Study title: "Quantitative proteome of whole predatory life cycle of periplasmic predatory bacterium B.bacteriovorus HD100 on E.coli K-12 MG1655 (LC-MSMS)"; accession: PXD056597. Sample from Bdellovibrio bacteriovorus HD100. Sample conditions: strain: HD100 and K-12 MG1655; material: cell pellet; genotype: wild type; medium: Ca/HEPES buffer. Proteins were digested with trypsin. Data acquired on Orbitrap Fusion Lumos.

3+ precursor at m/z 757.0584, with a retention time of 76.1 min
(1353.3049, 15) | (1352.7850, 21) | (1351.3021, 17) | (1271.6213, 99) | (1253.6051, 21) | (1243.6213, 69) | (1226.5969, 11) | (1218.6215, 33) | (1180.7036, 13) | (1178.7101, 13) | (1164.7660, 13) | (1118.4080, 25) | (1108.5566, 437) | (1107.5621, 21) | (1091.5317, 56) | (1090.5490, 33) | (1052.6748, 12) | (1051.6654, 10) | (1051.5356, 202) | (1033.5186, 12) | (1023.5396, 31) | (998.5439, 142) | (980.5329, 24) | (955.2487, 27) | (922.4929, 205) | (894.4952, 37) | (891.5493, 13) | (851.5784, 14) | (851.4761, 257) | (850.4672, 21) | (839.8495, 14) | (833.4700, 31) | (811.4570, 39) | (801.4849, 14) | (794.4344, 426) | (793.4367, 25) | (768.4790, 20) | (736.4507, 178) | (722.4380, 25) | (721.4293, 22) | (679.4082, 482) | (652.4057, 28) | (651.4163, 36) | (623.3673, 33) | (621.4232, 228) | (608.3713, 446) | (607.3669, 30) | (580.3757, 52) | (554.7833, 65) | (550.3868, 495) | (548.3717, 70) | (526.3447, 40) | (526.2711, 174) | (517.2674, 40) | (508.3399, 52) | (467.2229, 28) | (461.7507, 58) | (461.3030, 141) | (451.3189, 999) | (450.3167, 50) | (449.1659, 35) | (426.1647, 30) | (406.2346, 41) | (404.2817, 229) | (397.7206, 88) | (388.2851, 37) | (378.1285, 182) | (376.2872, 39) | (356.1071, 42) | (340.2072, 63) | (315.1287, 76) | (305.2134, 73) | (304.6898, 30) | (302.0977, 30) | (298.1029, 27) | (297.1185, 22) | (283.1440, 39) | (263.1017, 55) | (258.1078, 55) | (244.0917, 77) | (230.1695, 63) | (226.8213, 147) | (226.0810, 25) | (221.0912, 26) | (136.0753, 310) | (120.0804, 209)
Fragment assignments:
ion	m/z
y1	451.3189
y2	550.3868
y3	621.4232
y4	736.4507
y5	851.4761
y6	998.5439
y8	1218.6215
b1	404.2817
b2	461.3030
b3	608.3713
b4	679.4082
b5	794.4344
b6	922.4929
b7	1051.5356
b8	1108.5566
b9	1271.6213
y5-H2O	833.4700
y6-H2O	980.5329
b7-H2O	1033.5186
b8-H2O	1090.5490
b8-NH3	1091.5317
b9-H2O	1253.6051
a1	376.2872
a3	580.3757
a4	651.4163
a6	894.4952
a7	1023.5396
a9	1243.6213
int GY	221.0912
int DQ	244.0917
int QE	258.1078
int FD	263.1017
int DDA	302.0977
int ADQ	315.1287
int FDD	378.1285
int YFD	426.1647
int FDDA	449.1659
imm F	120.0804
imm Y	136.0753
intact tag	305.2134
Possible sequences:
- (+304.21)-VGFADQEGYFDDAVK(+304.21) (99%)
Modified residues: a TMTpro tag on the N-terminus and a TMTpro tag on K15
Formula: C91[13C]14H155N19[15N]4O32
Monoisotopic mass: 2268.1560 Da
Precursor error: -1.1 ppm
Share of listed intensity explained: 80%
Bond coverage: 14 of 14
Observed mass: 2268.153 Da